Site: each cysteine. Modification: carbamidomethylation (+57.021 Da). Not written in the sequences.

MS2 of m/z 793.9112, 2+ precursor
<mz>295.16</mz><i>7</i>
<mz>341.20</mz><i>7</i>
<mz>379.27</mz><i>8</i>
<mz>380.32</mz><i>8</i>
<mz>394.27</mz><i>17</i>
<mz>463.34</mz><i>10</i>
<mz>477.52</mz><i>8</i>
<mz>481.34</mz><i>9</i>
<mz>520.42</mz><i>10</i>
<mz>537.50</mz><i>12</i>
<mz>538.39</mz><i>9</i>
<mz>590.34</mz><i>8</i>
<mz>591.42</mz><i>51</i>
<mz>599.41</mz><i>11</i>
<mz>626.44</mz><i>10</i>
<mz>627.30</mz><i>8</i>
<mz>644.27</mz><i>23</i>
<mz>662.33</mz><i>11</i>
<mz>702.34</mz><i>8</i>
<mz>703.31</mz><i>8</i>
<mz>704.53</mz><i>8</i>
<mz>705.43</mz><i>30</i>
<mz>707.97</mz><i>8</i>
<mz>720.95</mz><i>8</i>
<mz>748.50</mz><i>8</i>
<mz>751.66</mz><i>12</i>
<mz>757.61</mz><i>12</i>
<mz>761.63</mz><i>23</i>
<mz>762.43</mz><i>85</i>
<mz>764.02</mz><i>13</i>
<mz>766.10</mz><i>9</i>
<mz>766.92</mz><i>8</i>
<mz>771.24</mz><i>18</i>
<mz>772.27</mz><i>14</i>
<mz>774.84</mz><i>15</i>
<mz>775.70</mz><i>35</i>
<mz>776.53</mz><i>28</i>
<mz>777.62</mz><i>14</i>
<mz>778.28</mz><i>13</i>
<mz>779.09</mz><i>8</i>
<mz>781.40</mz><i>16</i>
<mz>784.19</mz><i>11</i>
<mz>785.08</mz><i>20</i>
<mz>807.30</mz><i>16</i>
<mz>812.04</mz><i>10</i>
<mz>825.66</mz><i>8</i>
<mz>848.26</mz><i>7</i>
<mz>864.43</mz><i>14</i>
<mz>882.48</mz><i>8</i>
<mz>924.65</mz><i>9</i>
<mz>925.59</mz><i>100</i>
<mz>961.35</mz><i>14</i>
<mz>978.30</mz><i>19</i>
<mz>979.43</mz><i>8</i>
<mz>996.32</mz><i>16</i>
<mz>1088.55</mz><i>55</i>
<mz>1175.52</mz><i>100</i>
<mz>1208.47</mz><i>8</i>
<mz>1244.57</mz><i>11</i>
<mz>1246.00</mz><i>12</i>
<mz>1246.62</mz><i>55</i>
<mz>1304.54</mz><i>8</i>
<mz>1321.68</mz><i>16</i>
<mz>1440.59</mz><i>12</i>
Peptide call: GPSVASYYGNPDILK[Label:13C(6)], probability 99%
Mods: a heavy SILAC label on K15 | Theoretical neutral mass: 1585.8084 Da | Precursor error: -0.3 ppm | Intensity explained: 57% | Cleavages seen: 9 of 14 | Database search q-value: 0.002 | Protein match: Small ribosomal subunit protein mS33 (RSM27, P53305) | Neutral mass: 1585.808 Da
Assignments: y(10) 1175.52, y(8) 925.59, y(7) 762.43, y(11) 1246.62, y(9) 1088.55, y(5) 591.42, y(6) 705.43, b(7)-H2O 644.27, prec-H2O^2+ 785.08, b(5)-H2O 394.27, b(8)-H2O 807.30, b(10) 996.32, b(13) 1321.68, b(9)-H2O 864.43, b(7) 662.33, y(8)^2+ 463.34, b(12) 1208.47, b(9) 882.48, b(13)-NH3 1304.54, y(3) 379.27, y(13)-H2O^2+ 707.97, b(4) 341.20

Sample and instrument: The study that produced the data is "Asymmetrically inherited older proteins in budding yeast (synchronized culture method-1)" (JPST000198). Species sampled: Saccharomyces cerevisiae. Alpha-factor G1 arrest, one synchronized cycle with stable isotope amino acid pulse labelling of new proteins, separation of mother and daughter cells, protein fractionation into up to 24 fractions, LC-MS/MS on LTQ Orbitrap. Conditions of this sample: material: mother cells; treatment: alpha-factor synchronization; time: one cell cycle after G1 release; fraction: fraction 12. The sample was digested using trypsin. The data come from LTQ Orbitrap. Fragment masses are of low resolution, good to about 0.5 m/z.